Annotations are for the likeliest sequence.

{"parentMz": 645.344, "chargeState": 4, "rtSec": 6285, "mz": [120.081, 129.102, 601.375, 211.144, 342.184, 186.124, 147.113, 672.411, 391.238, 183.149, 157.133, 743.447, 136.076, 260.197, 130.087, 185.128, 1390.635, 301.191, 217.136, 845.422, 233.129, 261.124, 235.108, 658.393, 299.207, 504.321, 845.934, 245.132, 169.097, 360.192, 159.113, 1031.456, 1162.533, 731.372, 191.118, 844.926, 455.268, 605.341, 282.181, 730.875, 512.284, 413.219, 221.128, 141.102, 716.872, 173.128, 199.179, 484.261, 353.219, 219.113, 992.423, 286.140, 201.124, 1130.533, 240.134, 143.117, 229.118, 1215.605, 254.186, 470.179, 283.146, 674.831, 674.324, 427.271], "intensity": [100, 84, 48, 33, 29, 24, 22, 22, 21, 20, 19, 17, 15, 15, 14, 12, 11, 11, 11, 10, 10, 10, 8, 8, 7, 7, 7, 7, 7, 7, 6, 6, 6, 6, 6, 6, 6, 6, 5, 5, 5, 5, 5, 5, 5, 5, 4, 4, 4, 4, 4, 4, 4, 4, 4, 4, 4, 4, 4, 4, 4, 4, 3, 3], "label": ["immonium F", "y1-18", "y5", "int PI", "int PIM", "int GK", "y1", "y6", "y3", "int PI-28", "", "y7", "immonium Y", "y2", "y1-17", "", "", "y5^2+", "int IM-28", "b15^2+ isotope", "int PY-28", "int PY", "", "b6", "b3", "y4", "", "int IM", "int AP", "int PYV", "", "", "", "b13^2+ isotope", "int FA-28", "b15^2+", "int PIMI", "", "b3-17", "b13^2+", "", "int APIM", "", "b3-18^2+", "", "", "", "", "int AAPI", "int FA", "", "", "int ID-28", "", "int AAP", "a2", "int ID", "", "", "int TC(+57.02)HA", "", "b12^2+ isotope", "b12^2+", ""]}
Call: LGKPYVYTC(+57.02)HAGLIDFAAPIMIK [0.99]
Mods: carbamidomethylation on C9; Molecular formula: C121H188N28O30S2; Monoisotopic mass: 2577.3488 Da; Share of listed intensity explained: 82%; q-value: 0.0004; Measured neutral mass: 2577.347 Da; Stretches of unproven order: L1-K3, P4-V6, Y7-G12, I14-D15

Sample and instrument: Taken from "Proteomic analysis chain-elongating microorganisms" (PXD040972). Sample details: organism: Clostridium kluyveri-dominated enrichment culture; material: cell pellet; medium: mineral medium. The proteins underwent trypsin digestion. Mass spectrometer: Q Exactive. Fragmentation method: HCD.